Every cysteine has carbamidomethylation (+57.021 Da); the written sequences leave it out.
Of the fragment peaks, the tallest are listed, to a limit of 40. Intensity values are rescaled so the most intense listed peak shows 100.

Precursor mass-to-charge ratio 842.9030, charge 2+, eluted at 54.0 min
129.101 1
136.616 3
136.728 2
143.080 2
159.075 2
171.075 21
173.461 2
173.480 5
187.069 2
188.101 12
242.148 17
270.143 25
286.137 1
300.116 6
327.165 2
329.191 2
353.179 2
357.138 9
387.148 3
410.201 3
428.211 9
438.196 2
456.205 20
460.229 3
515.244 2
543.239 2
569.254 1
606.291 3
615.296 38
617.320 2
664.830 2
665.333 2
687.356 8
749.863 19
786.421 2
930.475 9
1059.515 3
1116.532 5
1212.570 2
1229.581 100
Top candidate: GEP[Oxidation]GVP[Oxidation]GESGVAGVMGPR
Reliability: probable
Other possibilities: none in contention
Mods: oxidation on P3 and oxidation on P6
Precursor mass error: +1.7 ppm
Intensity explained: 85%
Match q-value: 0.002
Order taken from the database: G1-E2, S9-G10, A12-V14, G16-R18
Peak annotations:
mz,ion
329.191,y3
460.229,y4
687.356,y7
786.421,y8
930.475,y10
1059.515,y11
1116.532,y12
1229.581,y13
615.296,y13++
664.830,y14++
749.863,y16++
187.069,b2
300.116,b3
357.138,b4
456.205,b5
569.254,b6
606.291,y13-H2O++
438.196,b5-H2O
159.075,a2
428.211,a5
143.080,int. P[Oxidation]G-CO
171.075,int. P[Oxidation]G
270.143,int. P[Oxidation]GV
327.165,int. GVP[Oxidation]G
387.148,int. P[Oxidation]GES
543.239,int. P[Oxidation]GESGV
665.333,y14++ M+1

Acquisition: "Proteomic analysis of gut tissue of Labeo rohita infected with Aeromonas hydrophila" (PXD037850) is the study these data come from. The analysed material came from Labeo rohita. The sample: material: intestine tissue; treatment: vehicle (PBS injection); time: 48 hours post infection. enzyme=trypsin. Spectra were acquired by HCD fragmentation; the instrument was Orbitrap Fusion.